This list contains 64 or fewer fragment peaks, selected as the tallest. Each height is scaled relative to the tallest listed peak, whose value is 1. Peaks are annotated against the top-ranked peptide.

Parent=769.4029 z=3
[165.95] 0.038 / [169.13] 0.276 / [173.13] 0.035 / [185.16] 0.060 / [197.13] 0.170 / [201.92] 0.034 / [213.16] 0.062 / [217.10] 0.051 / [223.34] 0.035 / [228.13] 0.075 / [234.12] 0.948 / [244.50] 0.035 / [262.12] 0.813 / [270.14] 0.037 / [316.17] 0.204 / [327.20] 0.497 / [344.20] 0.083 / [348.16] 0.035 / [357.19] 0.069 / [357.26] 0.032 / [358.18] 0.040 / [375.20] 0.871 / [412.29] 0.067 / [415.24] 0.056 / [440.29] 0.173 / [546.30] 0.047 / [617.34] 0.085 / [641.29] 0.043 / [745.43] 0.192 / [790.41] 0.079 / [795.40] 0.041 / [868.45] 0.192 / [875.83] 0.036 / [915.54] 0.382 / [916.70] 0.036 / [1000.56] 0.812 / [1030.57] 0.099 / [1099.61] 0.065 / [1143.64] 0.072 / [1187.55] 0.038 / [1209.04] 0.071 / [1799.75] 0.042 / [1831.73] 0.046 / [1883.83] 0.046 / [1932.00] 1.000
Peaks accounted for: 546.30 = y4, 617.34 = y5 +A, 745.43 = y6 +K, 915.54 = y8 +GI, 1030.57 = y9 +D, 1143.64 = y10 +I, 868.45 = y15++, 1932.00 = y17 +PV, 262.12 = b2 +NF, 375.20 = b3 +L, 357.19 = b3-H2O, 358.18 = b3-NH3, 234.12 = a2, 169.13 = internal PV-CO, 197.13 = internal PV, 344.20 = internal PVF, 348.16 = internal FAE
Sequences that fit: {"NFLPVFAENMIDGIKANREK": "90%"}
PTMs: none
Precursor error: -0.9 ppm
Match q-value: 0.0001
Protein match: Putative fumarate hydratase (fumC, A0A060HQS5)
Taxon: Nitrososphaera viennensis
Neutral mass: 2305.187 Da
Order not fixed by the main ion series: N1-F2, P4-V5, F6-M10, G13-I14, N17-K20

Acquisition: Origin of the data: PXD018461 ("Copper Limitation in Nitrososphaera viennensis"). Source species: Nitrososphaera viennensis EN76. The sample: strain: EN76; material: cells; treatment: copper limitation (TETA chelator); time: 13 days; extract: TRIzol protein extract. Proteins were digested with trypsin. Spectra from Q Exactive Plus. Processing: isotope clusters collapsed and converted to charge 1; other peaks left as measured.